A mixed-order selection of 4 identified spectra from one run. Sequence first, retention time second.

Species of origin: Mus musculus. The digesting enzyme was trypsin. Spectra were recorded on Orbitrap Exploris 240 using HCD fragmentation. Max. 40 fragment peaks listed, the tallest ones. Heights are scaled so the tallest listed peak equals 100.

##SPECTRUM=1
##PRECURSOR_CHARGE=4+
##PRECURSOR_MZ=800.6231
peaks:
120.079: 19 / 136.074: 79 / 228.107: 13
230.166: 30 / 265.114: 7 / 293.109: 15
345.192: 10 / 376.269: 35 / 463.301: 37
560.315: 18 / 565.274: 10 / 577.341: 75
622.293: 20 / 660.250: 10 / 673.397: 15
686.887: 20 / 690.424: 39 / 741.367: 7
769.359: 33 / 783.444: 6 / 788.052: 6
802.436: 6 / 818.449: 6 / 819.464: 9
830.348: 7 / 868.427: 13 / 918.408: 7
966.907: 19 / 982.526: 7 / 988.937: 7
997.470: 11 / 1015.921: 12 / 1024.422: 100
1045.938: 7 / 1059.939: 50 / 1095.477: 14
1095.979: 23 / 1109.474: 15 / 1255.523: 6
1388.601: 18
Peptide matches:
1) (+229.16)-N(+0.98)GYGFVEFEDSRDADDAVYELNSK(+229.16) [99%]
Ion assignments:
ion	m/z
Imm-F	120.079
Imm-Y	136.074
cleaved tag	230.166
internal-YE-CO	265.114
internal-YE	293.109
b_1	345.192
y_1	376.269
y_2	463.301
y_3-NH3	560.315
b_3	565.274
y_3	577.341
b_4	622.293
y_4-NH3	673.397
y_4	690.424
a_5	741.367
b_5	769.359
y_5-NH3	802.436
y_5	819.464
b_6	868.427
b_15 2+	966.907
y_6	982.526
b_7	997.470
b_16 2+	1024.422
b_17 2+	1059.939
b_18 2+	1109.474
b_20 2+	1255.523
b_10	1388.601
Elution time: 88.5 minutes

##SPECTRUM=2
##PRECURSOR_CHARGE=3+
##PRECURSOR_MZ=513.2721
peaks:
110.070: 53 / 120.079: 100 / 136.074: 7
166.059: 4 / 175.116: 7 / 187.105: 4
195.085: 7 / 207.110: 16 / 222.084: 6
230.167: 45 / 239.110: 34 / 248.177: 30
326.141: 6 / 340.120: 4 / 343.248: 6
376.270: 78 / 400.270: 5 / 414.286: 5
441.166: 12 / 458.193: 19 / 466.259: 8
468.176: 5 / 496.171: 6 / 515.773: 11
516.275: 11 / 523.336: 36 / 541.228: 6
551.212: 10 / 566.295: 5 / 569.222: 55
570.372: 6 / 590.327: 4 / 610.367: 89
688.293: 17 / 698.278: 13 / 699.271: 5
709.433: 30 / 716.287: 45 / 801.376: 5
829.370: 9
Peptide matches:
1) THSDQFLVSFK(+229.16) [99%]
Ion assignments:
ion	m/z
Imm-H	110.070
Imm-F	120.079
internal-VS	187.105
cleaved tag	230.167
b_2	239.110
b_3	326.141
internal-HSD	340.120
y_1	376.270
b_4	441.166
internal-HSDQ	468.176
y_2	523.336
a_5	541.228
b_5-H2O	551.212
b_5	569.222
y_3	610.367
a_6	688.293
b_6-H2O	698.278
y_4	709.433
b_6	716.287
a_7	801.376
b_7	829.370
Elution time: 55.0 minutes

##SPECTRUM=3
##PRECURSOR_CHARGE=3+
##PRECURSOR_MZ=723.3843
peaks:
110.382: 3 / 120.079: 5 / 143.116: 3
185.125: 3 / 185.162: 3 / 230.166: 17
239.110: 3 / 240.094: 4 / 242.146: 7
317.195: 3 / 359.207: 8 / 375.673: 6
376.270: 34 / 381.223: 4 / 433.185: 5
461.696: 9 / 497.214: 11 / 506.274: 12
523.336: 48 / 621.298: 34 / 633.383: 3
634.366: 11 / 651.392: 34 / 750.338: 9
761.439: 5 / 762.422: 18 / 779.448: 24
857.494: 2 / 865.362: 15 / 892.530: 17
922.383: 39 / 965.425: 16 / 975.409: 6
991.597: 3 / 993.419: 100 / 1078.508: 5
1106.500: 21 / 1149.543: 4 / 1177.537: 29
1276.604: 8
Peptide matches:
1) (+229.16)-EFN(+0.98)EDGALAVLQQFK(+229.16) [99%]
Ion assignments:
ion	m/z
Imm-F	120.079
internal-AL	185.125
cleaved tag	230.166
internal-LQ	242.146
b_1	359.207
y_1	376.270
b_2	506.274
y_2	523.336
b_3	621.298
y_3-H2O	633.383
y_3-NH3	634.366
y_3	651.392
b_4	750.338
y_4-H2O	761.439
y_4-NH3	762.422
y_4	779.448
b_5	865.362
y_5	892.530
b_6	922.383
a_7	965.425
b_7-H2O	975.409
y_6	991.597
b_7	993.419
a_8	1078.508
b_8	1106.500
a_9	1149.543
b_9	1177.537
b_10	1276.604
Elution time: 113.5 minutes

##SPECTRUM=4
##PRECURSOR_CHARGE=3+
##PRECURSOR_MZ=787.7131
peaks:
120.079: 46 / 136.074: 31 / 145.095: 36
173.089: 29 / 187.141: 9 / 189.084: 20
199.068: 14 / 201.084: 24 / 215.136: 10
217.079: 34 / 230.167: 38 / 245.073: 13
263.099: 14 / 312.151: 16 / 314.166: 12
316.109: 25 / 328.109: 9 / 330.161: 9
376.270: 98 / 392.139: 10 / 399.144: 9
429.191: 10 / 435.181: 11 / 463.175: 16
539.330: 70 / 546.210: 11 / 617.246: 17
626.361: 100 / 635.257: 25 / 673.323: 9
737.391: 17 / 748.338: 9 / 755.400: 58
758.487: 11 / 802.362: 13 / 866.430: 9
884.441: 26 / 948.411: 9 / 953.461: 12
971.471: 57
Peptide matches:
1) TAFDEAIAELDTLSEESYK(+229.16) [99%]
Ion assignments:
ion	m/z
Imm-F	120.079
Imm-Y	136.074
a_2	145.095
b_2	173.089
internal-TL-CO	187.141
internal-DT-CO	189.084
internal-DT-H2O	199.068
internal-EA	201.084
internal-TL	215.136
internal-DT	217.079
cleaved tag	230.167
internal-DE	245.073
internal-FD	263.099
internal-LDT-H2O	312.151
internal-EAI	314.166
internal-DEA	316.109
internal-LDT	330.161
y_1	376.270
internal-FDE	392.139
internal-DEAI	429.191
b_4	435.181
internal-AFDE	463.175
y_2	539.330
b_5-H2O	546.210
b_6-H2O	617.246
y_3	626.361
b_6	635.257
y_4-H2O	737.391
b_7	748.338
y_4	755.400
y_5-H2O	866.430
y_5	884.441
b_9	948.411
y_6-H2O	953.461
y_6	971.471
Elution time: 114.4 minutes